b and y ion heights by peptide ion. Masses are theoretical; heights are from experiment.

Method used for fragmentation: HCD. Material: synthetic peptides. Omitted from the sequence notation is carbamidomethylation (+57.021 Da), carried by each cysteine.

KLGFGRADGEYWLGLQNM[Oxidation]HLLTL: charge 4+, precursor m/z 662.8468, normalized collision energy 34
132.10 (6299) "y1"
233.15 (10000) "y2"
242.19 (700) "b2"
299.21 (200) "b3"
346.23 (300) "y3"
423.24 (800) "b8^2"
451.75 (100) "b9^2"
460.89 (500) "b12^3"
493.26 (300) "y8^2"
516.27 (1801) "b10^2"
596.38 (500) "y5"
597.80 (6001) "b11^2"
685.00 (200) "b18^3"
690.84 (7402) "b12^2"
716.03 (500) "y18^3"
730.69 (800) "b19^3"
743.41 (200) "y6"
747.38 (3501) "b13^2"
768.38 (800) "b20^3"
775.89 (4099) "b14^2"
832.43 (800) "b15^2"
845.46 (500) "b8"
857.45 (700) "y7"
896.46 (500) "b16^2"
985.51 (400) "y8"
995.49 (200) "y17^2"
1027.00 (500) "b18^2"
1031.53 (900) "b10"
1095.53 (200) "b19^2"
1155.62 (300) "y10"
1194.59 (1200) "b11"
1380.67 (100) "b12"

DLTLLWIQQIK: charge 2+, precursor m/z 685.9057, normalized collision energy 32
147.11 (2300) "y1"
229.12 (4399) "b2"
260.20 (1700) "y2"
330.17 (6602) "b3"
388.26 (2300) "y3"
408.24 (200) "y6^2"
443.25 (3000) "b4"
464.78 (300) "y7^2"
516.31 (3301) "y4"
556.33 (1000) "b5"
629.40 (4600) "y5"
742.41 (900) "b6"
815.48 (10000) "y6"
855.50 (300) "b7"
928.56 (6001) "y7"
1041.65 (2000) "y8"
1142.69 (1200) "y9"

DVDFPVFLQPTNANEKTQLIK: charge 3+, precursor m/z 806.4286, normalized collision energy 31
147.11 (800) "y1"
215.10 (6001) "b2"
260.20 (800) "y2"
330.13 (10000) "b3"
373.28 (300) "y3"
477.20 (500) "b4"
501.34 (300) "y4"
574.25 (300) "b5"
579.83 (300) "y10^2"
602.39 (500) "y5"
630.35 (300) "y11^2"
673.32 (300) "b6"
678.88 (4700) "y12^2"
730.48 (500) "y6"
742.91 (500) "y13^2"
799.45 (600) "y14^2"
820.39 (200) "b7"
859.52 (200) "y7"
872.98 (2200) "y15^2"
922.52 (300) "y16^2"
933.47 (200) "b8"
971.04 (2700) "y17^2"
973.57 (700) "y8"
1044.60 (900) "y9"
1061.53 (100) "b9"
1079.54 (200) "b19^2"
1102.09 (200) "y19^2"
1158.65 (600) "y10"
1259.70 (400) "y11"
1356.75 (8799) "y12"
1484.81 (600) "y13"
1597.89 (700) "y14"
1744.96 (200) "y15"

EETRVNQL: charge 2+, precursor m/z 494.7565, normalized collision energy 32
132.10 (5347) "y1"
259.09 (2094) "b2"
260.16 (1628) "y2"
516.24 (3489) "b4"
615.31 (2559) "b5"
629.37 (1860) "y5"
729.35 (9766) "b6"
730.42 (10000) "y6"
857.41 (3953) "b7"
859.46 (2094) "y7"

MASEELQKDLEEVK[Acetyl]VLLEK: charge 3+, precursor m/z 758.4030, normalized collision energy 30
147.11 (2700) "y1"
203.08 (8901) "b2"
276.16 (3799) "y2"
290.12 (2100) "b3"
386.25 (1300) "y6^2"
389.24 (6499) "y3"
419.16 (1000) "b4"
435.79 (2000) "y7^2"
500.31 (300) "y8^2"
502.32 (5898) "y4"
516.74 (3501) "b9^2"
548.20 (1100) "b5"
573.28 (600) "b10^2"
601.39 (6499) "y5"
637.80 (1100) "b11^2"
661.29 (1100) "b6"
702.32 (1700) "b12^2"
742.93 (2100) "y12^2"
751.86 (300) "b13^2"
771.50 (8301) "y6"
789.34 (900) "b7"
806.96 (1400) "y13^2"
836.91 (1000) "b14^2"
863.50 (2300) "y14^2"
870.57 (4299) "y7"
886.44 (300) "b15^2"
917.44 (300) "b8"
928.02 (2800) "y15^2"
992.55 (1899) "y16^2"
999.61 (4800) "y8"
1032.47 (2700) "b9"
1036.06 (10000) "y17^2"
1071.58 (5400) "y18^2"
1128.65 (2800) "y9"
1145.55 (1400) "b10"
1241.74 (800) "y10"
1274.59 (1100) "b11"
1356.76 (1500) "y11"
1403.64 (900) "b12"
1484.86 (700) "y12"
1502.70 (600) "b13"
1612.92 (200) "y13"

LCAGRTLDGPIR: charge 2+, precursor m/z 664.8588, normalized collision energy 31
175.12 (1400) "y1"
274.12 (500) "b2"
345.16 (100) "b3"
385.26 (100) "y3"
442.28 (10000) "y4"
521.26 (200) "b10^2"
528.30 (300) "y10^2"
557.30 (200) "y5"
558.28 (200) "b5"
659.33 (100) "b6"
670.39 (300) "y6"
771.44 (500) "y7"
887.44 (6899) "b8"
944.46 (300) "b9"
1154.60 (400) "b11"